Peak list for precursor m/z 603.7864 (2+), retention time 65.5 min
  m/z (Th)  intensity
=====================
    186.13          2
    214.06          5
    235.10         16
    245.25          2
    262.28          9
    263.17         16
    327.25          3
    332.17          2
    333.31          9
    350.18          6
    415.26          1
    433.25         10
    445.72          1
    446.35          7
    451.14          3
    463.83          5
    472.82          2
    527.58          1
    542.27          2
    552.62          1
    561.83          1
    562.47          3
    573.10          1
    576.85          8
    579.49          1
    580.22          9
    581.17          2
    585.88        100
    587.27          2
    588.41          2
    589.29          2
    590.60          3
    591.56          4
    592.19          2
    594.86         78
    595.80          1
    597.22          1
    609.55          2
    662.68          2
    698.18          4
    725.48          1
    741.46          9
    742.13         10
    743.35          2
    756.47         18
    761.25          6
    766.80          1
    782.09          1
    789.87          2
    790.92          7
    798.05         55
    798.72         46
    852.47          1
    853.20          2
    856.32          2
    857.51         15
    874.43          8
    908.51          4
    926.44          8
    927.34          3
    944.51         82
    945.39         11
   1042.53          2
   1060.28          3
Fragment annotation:
mz,ion
235.10,a2
262.28,y2
263.17,b2
333.31,y3
350.18,b3
433.25,b4-18
446.35,y4
451.14,b4
463.83,y8-18^2+
472.82,y8^2+
580.22,b5-18
581.17,b5-18 M+1
594.86,p-18^2+
756.47,y6
761.25,b6
857.51,y7
874.43,b7
926.44,y8-18
927.34,y8-18 M+1
944.51,y8
945.39,y8 M+1
Best hit: DFSTFYLADK - 99%
Modifications: none
Formula: C57H79N11O18
Calculated mass: 1205.5605 Da
Mass error: -1.8 ppm
Intensity explained: 51%
Backbone bonds with an ion: 6 of 9
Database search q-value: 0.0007
Measured neutral mass: 1205.558 Da
Order not fixed by the main ion series: D1-F2, F5-Y6, D9-K10

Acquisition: The sample was prepared from Bacteroides thetaiotaomicron. Experimental condition: strain: 3731. Proteolysis: trypsin. Instrument = LTQ Orbitrap Classic; fragmentation = CID. MS2 resolution: low (0.5 m/z tolerance).